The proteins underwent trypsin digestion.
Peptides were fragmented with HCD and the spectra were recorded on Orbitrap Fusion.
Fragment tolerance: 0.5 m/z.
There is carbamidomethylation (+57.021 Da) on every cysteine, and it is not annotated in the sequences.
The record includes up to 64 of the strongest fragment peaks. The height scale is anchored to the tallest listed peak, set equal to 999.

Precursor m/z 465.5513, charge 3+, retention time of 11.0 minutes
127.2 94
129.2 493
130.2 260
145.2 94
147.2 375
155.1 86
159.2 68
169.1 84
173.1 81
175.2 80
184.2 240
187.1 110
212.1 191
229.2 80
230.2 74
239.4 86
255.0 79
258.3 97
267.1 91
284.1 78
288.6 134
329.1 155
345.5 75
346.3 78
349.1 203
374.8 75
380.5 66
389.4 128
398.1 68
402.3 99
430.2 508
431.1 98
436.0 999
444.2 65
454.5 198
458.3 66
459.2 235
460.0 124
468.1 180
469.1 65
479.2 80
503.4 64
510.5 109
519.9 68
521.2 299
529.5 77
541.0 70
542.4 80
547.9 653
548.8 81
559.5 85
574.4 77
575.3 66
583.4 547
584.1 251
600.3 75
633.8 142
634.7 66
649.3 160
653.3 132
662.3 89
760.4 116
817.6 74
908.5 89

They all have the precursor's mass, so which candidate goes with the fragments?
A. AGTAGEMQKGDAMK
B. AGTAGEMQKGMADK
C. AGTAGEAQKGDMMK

Answer: A, AGTAGEMQKGDAMK. Compare the matched b and y ions: 15 for A, 12 for B and 11 for C.

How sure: very strong, 99%
Interpreted peaks: 147.2 is y1+, 349.1 is y3+, 175.2 is y3++, 521.2 is y5+, 649.3 is y6+, 908.5 is y8+, 547.9 is y10++, 583.4 is y11++, 633.8 is y12++, 662.3 is y13++, 559.5 is b12++, 574.4 is y11-H2O++, 653.3 is y13-H2O++, 212.1 is b3-H2O+, 600.3 is b7-H2O+, 129.2 is b2+ or y1-H2O+, 389.4 is y7++ or y11+++